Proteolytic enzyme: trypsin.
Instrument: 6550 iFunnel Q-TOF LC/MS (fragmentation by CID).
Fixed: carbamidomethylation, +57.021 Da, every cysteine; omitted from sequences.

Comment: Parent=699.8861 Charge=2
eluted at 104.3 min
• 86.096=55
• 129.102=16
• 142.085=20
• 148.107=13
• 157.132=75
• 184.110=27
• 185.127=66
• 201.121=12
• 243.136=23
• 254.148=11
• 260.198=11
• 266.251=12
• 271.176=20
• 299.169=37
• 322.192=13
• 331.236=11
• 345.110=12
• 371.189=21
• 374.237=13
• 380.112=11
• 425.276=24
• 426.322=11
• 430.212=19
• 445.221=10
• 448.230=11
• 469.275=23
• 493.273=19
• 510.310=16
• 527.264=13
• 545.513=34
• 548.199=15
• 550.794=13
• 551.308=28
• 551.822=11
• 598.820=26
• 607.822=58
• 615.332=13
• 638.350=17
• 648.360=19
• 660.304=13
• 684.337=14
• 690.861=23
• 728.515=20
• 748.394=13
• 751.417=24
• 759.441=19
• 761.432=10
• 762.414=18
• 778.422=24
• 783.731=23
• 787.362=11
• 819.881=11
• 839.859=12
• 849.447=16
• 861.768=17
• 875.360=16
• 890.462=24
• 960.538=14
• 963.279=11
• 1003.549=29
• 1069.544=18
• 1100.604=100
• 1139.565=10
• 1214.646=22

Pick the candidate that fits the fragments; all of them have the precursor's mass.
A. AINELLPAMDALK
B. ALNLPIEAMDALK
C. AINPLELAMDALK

Answer: C, AINPLELAMDALK. Counting the matched b and y ions gives 9 for A, 10 for B and 13 for C.

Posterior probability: 99%
Peak identities:
- immonium L/I, 86.10
- y1-H2O, 129.10
- a2, 157.13
- b2, 185.13
- y2, 260.20
- a3, 271.18
- b3, 299.17
- y3, 331.24
- y9-H2O^2, 493.27
- y10^2, 550.79
- y11-H2O^2, 598.82
- y11^2, 607.82
- b6, 638.35
- y7, 761.43
- y8, 890.46
- y9, 1003.55
- y10, 1100.60
- b11, 1139.57
- y11, 1214.65